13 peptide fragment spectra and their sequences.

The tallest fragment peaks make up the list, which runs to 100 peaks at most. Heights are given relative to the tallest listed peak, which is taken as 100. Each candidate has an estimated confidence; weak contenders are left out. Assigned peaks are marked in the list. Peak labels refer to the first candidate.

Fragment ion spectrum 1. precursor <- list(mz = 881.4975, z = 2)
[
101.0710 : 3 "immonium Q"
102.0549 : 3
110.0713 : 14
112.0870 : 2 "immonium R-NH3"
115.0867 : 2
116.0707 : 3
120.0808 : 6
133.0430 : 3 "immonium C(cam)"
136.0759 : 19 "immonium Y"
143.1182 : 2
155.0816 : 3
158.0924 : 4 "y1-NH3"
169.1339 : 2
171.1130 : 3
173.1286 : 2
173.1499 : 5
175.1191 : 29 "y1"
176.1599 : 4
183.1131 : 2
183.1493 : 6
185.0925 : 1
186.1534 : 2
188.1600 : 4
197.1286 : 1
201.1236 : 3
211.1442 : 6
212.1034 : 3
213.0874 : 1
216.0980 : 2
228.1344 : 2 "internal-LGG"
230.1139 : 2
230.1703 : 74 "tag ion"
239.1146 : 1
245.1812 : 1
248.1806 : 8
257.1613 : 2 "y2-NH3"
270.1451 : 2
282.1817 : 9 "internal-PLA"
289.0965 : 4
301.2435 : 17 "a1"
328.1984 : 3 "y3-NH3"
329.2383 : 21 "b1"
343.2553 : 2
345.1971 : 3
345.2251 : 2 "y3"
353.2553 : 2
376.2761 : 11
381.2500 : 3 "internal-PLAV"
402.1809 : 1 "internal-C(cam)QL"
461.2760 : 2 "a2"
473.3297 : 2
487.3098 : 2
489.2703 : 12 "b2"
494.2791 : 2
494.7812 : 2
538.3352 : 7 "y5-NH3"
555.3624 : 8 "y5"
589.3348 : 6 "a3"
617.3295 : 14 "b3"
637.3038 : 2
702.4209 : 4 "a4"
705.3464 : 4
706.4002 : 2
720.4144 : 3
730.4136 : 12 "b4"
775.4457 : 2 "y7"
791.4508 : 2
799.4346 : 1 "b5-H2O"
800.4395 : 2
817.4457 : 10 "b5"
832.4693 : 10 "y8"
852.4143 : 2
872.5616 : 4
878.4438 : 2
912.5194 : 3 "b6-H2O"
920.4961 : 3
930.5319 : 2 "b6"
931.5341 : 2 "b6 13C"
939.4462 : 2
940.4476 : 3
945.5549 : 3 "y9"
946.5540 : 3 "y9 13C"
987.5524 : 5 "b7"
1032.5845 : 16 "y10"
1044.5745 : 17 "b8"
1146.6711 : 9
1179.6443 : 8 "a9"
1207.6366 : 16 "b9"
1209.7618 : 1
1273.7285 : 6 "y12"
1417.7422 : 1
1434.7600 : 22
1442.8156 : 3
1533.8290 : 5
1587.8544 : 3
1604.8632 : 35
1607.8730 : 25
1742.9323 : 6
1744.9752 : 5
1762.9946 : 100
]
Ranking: {"(tmt)-VC(cam)QLSLGGYPLAVR": 0.99}
Error: -0.3 ppm
Protein: Uridylate-specific endoribonuclease (ENDOU, P21128)
Neutral mass: 1760.980 Da

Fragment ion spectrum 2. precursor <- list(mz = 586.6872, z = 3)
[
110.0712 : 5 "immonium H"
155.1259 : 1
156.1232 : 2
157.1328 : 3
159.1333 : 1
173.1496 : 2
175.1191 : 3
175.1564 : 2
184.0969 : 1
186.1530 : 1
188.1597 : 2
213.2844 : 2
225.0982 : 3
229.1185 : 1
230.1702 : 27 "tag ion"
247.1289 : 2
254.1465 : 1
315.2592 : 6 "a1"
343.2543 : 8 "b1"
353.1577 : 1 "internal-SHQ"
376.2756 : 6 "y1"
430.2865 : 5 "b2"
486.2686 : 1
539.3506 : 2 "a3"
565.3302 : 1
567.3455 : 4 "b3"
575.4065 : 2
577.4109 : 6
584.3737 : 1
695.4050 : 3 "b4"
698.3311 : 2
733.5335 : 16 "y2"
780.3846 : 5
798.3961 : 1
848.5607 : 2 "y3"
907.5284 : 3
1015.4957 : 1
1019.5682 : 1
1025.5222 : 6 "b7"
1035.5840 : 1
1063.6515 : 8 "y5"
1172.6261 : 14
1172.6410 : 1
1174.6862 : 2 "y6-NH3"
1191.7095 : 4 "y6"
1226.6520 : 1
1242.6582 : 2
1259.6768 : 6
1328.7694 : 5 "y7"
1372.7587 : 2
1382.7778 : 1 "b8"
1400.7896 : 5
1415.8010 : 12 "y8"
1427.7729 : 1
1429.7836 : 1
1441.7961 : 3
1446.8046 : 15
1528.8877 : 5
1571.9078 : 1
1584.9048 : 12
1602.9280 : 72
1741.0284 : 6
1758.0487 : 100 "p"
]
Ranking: {"(tmt)-ISHQSQDK(tmt)K(tmt)": 0.99}
Error: -0.4 ppm
Protein: 14 kDa phosphohistidine phosphatase (PHPT1, Q9NRX4)
Neutral mass: 1757.040 Da

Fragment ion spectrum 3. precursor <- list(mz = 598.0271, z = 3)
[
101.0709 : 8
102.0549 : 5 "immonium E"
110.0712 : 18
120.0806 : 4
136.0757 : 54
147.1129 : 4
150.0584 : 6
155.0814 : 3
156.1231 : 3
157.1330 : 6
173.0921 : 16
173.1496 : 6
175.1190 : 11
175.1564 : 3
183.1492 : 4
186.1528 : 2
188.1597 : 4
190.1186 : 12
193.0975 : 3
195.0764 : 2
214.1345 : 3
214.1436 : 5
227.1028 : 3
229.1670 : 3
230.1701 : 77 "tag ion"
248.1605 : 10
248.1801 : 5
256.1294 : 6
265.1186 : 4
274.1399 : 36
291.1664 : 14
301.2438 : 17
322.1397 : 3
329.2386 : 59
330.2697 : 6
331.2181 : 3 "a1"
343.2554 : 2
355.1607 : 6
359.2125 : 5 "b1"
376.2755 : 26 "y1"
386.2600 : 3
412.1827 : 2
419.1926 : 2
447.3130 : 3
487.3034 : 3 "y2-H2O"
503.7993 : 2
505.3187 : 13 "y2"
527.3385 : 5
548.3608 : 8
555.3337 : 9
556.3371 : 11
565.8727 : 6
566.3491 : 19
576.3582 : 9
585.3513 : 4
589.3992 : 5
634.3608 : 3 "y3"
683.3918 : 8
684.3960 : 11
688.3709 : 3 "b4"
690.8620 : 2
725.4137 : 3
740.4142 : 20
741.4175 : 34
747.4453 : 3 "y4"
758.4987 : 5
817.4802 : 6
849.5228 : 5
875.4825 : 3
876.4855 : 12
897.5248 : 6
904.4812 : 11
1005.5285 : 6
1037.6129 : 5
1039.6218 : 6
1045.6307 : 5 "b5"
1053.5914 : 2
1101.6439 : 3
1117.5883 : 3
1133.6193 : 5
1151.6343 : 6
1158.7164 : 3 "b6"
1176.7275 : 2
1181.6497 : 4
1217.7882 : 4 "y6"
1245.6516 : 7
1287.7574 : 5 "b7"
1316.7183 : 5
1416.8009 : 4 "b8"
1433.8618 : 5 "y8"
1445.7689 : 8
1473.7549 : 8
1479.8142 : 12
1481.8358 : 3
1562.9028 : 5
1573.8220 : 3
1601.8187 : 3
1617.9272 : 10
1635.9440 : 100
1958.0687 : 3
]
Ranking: {"(tmt)-ESELK(tmt)LEEK(tmt)": 0.90}
Error: -0.2 ppm
Protein: Huntingtin-interacting protein 1-related protein (HIP1R, O75146)
Neutral mass: 1791.059 Da

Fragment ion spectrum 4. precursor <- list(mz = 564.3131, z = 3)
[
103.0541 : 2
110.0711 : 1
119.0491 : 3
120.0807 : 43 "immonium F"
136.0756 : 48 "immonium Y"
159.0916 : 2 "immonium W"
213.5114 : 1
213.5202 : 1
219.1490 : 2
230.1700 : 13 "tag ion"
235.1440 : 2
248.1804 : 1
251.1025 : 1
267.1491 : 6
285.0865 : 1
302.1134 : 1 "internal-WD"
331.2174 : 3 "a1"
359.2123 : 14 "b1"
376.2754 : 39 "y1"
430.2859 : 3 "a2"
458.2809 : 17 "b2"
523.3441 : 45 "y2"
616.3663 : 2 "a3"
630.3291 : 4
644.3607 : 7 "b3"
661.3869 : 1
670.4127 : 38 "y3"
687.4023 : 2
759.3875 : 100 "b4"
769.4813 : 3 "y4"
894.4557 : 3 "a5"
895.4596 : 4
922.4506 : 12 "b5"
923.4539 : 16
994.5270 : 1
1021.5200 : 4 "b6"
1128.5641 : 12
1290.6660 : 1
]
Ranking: {"(tmt)-EVWDYVFFK(tmt)": 0.99}
Error: +0.1 ppm
Protein: Leucine--tRNA ligase, cytoplasmic (LARS1, Q9P2J5)
Neutral mass: 1689.917 Da

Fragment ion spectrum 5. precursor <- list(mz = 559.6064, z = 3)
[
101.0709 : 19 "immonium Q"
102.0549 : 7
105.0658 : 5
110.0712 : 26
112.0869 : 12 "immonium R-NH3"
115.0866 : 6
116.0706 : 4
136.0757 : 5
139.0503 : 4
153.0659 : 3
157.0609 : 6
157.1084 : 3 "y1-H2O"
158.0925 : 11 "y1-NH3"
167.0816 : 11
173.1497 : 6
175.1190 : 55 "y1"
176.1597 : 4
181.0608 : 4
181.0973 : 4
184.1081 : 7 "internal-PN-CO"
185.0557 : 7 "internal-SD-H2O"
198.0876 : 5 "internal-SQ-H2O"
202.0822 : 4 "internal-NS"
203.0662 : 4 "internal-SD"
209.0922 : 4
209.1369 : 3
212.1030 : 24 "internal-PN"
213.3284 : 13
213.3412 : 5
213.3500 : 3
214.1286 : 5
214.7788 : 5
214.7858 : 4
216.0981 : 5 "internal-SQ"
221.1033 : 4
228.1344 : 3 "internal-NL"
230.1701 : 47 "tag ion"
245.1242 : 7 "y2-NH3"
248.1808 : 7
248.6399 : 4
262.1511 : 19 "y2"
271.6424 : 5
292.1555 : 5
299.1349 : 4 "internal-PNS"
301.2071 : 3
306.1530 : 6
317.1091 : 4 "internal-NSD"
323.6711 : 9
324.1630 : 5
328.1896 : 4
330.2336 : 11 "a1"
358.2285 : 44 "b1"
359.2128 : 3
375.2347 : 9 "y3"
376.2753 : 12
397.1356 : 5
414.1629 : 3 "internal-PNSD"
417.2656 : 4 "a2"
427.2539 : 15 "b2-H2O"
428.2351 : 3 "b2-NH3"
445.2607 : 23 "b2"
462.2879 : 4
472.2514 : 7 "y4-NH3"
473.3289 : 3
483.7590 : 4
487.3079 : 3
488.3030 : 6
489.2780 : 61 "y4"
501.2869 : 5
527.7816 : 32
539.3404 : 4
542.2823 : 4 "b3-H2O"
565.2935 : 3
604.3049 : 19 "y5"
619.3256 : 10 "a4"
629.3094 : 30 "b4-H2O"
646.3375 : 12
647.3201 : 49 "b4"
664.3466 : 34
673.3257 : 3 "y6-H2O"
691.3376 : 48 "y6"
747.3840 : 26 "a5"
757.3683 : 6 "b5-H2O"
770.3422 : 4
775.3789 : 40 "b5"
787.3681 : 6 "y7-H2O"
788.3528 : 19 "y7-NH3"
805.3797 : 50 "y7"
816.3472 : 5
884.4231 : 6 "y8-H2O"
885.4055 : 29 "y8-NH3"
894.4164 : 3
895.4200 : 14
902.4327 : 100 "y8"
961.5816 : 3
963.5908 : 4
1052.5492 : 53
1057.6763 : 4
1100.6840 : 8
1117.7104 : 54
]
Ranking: {"(tmt)-QSDSQPNSDNLSR": 0.99}
Error: +0.6 ppm
Protein: Pleckstrin homology domain-containing family A member 1 (PLEKHA1, Q9HB21)
Neutral mass: 1675.797 Da

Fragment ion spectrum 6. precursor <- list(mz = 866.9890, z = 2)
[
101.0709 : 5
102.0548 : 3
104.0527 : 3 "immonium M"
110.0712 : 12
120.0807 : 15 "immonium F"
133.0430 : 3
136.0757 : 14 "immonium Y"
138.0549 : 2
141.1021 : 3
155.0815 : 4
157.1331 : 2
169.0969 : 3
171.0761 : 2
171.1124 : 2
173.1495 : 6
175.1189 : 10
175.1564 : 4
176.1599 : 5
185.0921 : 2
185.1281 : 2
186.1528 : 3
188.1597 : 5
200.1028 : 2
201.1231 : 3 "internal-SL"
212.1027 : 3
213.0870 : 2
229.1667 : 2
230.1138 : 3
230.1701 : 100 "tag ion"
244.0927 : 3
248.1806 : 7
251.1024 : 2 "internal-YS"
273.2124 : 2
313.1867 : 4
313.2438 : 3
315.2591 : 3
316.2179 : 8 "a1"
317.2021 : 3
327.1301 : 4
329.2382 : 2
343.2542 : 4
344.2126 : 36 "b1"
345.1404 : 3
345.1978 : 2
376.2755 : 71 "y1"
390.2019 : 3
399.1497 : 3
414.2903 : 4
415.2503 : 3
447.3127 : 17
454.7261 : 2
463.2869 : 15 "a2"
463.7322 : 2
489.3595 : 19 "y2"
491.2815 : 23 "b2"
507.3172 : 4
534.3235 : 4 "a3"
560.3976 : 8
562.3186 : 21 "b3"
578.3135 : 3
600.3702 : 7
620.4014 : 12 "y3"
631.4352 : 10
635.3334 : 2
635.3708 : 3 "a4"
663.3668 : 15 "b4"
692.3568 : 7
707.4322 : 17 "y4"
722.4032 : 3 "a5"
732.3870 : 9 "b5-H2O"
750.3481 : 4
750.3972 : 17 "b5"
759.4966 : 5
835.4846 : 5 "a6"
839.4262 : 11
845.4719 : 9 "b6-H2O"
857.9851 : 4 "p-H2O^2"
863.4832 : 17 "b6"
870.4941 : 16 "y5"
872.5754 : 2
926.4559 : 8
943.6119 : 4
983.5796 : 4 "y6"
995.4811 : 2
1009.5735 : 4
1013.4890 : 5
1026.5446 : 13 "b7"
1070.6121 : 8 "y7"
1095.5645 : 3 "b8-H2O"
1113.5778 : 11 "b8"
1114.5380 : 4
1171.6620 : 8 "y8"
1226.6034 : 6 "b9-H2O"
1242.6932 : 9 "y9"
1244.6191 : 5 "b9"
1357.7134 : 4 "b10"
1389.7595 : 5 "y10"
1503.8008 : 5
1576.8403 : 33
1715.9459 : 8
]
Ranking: {"(tmt)-NFATSLYSMIK(tmt)": 0.99}
Error: -0.0 ppm
Protein: Annexin A5 (ANXA5, P08758)
Neutral mass: 1731.963 Da

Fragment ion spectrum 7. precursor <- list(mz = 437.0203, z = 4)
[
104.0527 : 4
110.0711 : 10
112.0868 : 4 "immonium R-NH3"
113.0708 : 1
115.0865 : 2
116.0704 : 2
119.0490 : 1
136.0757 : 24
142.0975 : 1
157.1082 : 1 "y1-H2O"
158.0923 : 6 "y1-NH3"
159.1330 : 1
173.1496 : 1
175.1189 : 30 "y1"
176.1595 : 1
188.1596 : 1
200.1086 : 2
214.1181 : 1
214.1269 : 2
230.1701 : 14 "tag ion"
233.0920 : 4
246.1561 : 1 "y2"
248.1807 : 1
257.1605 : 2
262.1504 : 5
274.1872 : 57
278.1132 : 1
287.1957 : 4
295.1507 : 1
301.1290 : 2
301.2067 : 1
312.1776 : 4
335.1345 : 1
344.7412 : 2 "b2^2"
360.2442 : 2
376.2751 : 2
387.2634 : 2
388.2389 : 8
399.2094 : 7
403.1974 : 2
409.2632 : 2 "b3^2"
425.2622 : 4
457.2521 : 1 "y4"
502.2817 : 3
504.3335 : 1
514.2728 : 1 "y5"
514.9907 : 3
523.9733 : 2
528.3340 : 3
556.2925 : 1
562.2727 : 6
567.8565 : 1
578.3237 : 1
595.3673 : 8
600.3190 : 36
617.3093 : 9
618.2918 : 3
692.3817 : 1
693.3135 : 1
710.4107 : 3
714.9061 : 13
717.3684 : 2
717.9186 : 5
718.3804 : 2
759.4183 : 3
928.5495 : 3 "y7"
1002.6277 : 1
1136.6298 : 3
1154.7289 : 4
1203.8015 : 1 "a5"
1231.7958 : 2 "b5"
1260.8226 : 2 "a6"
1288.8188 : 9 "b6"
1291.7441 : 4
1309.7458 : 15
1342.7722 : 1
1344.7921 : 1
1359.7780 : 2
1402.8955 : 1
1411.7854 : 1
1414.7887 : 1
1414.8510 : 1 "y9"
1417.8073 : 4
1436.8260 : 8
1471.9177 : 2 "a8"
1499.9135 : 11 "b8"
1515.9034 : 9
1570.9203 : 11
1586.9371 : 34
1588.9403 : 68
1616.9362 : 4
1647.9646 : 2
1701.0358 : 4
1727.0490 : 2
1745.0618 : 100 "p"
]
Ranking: {"(tmt)-TK(tmt)EGK(tmt)GPNAR": 0.90}
Error: -2.5 ppm
Protein: Chromodomain-helicase-DNA-binding protein 4 (CHD4, Q14839)
Neutral mass: 1744.052 Da

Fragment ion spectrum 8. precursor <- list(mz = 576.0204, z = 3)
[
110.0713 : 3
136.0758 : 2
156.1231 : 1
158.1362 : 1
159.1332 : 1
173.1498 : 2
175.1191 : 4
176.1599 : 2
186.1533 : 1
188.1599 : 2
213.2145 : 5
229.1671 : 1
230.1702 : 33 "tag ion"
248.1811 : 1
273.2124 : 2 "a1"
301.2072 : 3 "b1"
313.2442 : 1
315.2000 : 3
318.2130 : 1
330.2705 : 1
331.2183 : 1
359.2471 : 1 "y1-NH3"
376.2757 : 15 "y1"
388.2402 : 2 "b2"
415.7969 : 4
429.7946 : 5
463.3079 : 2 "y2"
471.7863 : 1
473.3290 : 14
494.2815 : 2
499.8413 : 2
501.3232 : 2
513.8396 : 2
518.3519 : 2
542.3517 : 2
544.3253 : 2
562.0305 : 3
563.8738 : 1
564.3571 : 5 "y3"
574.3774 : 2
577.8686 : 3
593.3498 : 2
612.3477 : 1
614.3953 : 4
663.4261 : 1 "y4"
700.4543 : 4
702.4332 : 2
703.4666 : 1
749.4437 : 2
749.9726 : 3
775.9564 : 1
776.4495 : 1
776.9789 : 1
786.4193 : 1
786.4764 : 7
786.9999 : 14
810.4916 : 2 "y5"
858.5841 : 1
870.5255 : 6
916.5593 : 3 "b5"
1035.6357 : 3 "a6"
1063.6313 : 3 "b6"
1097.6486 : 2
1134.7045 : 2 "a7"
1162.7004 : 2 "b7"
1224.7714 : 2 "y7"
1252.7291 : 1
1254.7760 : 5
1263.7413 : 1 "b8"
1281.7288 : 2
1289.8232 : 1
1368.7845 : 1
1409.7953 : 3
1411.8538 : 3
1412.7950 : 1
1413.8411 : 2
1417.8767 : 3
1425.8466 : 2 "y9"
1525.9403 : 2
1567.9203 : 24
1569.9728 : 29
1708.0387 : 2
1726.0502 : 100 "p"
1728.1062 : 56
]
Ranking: {"(tmt)-ASNGK(tmt)FVTSK(tmt)": 0.90}
Error: +0.0 ppm
Protein: Fascin (FSCN1, Q16658)
Neutral mass: 1725.039 Da

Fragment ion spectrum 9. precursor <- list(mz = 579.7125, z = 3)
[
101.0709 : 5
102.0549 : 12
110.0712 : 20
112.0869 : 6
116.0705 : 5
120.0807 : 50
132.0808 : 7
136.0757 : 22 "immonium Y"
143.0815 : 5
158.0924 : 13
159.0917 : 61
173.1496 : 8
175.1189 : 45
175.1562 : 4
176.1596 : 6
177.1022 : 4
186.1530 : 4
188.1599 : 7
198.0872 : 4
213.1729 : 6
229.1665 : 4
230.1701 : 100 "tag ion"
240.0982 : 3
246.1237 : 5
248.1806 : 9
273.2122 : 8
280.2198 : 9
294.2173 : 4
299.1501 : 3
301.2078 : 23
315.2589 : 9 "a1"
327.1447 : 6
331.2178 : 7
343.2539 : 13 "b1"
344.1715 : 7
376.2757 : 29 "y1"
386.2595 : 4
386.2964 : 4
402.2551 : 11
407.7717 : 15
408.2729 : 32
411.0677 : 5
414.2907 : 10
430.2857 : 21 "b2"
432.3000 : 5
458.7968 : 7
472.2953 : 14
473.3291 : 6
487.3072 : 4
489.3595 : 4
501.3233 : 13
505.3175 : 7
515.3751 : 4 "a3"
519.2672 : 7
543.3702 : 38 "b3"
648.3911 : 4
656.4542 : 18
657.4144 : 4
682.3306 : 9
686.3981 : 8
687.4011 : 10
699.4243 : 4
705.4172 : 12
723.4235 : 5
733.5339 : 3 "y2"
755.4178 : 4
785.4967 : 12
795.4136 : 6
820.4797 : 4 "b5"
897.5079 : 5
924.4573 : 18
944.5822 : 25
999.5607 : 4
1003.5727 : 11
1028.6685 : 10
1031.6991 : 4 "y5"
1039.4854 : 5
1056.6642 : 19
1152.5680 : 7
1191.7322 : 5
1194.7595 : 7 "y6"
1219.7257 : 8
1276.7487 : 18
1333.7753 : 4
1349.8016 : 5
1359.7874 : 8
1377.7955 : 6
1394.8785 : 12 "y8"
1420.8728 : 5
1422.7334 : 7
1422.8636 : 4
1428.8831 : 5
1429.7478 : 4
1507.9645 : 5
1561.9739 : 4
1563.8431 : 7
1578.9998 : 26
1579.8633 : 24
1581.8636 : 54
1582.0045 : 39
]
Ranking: {"(tmt)-LSIYNALK(tmt)K(tmt)": 0.90}
Error: -0.7 ppm
Protein: Plectin (PLEC, Q15149)
Neutral mass: 1736.116 Da

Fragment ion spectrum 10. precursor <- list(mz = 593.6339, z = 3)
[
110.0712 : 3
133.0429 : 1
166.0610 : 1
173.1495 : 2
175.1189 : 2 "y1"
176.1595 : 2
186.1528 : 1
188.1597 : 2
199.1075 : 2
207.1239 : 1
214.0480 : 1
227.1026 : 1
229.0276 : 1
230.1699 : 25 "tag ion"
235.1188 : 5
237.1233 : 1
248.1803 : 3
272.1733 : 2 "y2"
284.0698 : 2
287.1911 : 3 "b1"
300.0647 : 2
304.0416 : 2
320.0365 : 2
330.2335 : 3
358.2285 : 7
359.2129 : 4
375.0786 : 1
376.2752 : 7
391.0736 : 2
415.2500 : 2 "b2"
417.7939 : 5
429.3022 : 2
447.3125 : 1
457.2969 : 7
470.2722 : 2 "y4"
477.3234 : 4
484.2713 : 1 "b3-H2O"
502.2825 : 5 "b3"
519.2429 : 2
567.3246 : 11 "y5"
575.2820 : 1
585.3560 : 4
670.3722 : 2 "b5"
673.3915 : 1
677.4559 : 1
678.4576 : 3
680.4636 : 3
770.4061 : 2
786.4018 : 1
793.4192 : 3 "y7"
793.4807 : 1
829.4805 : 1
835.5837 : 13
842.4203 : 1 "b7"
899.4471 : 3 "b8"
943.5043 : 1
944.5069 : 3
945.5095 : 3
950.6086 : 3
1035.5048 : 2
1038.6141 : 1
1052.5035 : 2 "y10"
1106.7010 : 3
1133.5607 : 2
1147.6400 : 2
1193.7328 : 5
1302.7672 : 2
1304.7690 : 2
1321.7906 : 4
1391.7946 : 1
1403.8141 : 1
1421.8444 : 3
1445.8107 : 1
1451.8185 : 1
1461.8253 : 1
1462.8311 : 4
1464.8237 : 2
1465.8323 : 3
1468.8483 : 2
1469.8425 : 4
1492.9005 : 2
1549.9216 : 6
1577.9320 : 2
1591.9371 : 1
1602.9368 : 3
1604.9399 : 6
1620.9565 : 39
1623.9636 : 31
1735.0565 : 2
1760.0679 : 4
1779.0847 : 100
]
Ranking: {"(tmt)-GQSPAGDGSPEPPTPR": 0.90}
Error: +0.1 ppm
Protein: Nucleolar protein 6 (NOL6, Q9H6R4)
Neutral mass: 1777.880 Da

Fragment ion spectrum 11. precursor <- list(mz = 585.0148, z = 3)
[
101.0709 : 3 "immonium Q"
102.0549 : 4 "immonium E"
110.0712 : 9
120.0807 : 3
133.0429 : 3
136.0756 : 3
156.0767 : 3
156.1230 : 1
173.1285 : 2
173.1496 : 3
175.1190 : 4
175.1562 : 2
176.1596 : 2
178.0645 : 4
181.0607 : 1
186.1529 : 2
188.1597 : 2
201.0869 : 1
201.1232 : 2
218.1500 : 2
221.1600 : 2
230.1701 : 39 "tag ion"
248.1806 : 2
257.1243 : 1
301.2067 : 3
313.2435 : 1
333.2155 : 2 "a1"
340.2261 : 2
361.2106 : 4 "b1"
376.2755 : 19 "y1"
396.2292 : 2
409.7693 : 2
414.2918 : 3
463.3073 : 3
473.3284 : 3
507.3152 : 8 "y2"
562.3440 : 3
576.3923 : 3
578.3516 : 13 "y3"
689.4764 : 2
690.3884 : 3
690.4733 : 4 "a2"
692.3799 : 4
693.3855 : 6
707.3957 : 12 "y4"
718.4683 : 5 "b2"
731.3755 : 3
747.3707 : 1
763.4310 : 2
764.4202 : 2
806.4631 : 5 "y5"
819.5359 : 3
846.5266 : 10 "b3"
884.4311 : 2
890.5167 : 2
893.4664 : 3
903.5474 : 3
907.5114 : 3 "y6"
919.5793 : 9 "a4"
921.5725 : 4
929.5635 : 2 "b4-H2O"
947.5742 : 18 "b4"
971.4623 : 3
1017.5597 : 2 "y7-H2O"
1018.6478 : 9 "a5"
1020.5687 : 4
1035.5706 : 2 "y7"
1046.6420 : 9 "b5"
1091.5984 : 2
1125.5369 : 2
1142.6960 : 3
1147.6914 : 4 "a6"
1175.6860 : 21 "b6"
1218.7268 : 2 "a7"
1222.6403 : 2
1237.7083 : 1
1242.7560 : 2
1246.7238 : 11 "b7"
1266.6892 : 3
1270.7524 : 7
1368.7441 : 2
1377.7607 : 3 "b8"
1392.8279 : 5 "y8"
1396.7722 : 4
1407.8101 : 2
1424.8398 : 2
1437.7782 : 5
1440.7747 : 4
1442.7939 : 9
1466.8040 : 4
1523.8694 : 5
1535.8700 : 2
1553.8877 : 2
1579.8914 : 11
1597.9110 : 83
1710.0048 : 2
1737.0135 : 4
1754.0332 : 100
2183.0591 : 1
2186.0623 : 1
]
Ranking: {"(tmt)-MK(tmt)QTVEAMK(tmt)": 0.99}
Error: -1.2 ppm
Protein: Inter-alpha-trypsin inhibitor heavy chain H2 (ITIH2, P19823)
Neutral mass: 1752.023 Da

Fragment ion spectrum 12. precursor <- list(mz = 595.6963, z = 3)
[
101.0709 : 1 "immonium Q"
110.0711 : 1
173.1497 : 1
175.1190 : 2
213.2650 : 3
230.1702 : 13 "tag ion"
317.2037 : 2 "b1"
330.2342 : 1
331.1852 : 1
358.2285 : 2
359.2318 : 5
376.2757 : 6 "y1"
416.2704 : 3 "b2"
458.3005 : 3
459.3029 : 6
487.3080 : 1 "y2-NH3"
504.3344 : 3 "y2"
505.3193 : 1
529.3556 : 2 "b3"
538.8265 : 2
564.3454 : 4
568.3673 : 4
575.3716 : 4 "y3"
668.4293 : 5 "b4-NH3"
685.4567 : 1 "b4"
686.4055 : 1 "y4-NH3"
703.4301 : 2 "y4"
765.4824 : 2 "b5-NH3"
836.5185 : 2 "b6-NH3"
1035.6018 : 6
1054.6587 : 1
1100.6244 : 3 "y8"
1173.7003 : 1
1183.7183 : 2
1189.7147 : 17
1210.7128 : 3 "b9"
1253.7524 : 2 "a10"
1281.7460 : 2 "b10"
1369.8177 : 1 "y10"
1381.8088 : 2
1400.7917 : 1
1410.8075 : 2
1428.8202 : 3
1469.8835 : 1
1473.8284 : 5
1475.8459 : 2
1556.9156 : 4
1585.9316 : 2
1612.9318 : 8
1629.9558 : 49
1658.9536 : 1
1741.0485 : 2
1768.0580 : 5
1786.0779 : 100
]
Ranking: {"(tmt)-SVIRPATQQAQK(tmt)": 0.90}
Error: -0.2 ppm
Protein: Isoform Beta of cGMP-dependent protein kinase 1 (PRKG1, Q13976-2)
Neutral mass: 1784.067 Da

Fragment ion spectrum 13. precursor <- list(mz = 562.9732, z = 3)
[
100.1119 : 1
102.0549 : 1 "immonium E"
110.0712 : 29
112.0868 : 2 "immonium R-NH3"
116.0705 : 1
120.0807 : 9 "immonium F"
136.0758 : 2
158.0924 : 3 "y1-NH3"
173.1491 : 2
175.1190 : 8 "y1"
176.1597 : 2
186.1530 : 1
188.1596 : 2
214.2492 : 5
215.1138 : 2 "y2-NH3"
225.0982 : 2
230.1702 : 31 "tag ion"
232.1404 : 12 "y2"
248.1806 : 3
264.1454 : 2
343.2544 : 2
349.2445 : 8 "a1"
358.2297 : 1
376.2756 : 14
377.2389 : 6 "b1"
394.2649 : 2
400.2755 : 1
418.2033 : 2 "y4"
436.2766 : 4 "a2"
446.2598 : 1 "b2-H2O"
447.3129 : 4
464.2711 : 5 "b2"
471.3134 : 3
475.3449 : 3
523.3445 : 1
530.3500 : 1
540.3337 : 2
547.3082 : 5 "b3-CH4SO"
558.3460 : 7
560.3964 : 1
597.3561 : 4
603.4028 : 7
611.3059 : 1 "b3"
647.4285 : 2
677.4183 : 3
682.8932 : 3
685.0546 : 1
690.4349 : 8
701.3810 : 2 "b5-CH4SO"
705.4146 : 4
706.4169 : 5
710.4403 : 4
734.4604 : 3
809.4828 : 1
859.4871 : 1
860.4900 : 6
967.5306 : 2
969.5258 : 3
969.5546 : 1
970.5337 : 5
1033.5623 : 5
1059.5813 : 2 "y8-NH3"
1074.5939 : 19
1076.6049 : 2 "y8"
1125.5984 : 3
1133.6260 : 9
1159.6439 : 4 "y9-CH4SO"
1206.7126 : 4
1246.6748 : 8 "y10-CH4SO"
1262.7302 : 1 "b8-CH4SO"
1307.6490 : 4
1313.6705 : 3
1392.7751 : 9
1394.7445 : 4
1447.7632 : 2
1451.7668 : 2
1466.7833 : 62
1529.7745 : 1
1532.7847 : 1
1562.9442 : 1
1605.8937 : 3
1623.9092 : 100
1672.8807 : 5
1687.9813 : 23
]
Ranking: {"(tmt)-FSM(ox)PGFK(tmt)GEGR": 0.90}
Error: +0.7 ppm
Protein: Neuroblast differentiation-associated protein AHNAK (AHNAK, Q09666)
Neutral mass: 1685.898 Da

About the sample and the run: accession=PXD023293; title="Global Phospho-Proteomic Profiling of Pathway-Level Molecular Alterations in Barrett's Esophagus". Sample: Homo sapiens. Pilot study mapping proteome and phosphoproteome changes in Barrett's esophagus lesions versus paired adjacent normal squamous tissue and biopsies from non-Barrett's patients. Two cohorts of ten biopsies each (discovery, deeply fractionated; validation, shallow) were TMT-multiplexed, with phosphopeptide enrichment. Digested with trypsin. These spectra were measured on Q Exactive HF-X. The peak lists were processed by MaxQuant, which moves fragments of known charge to their 1+ m/z.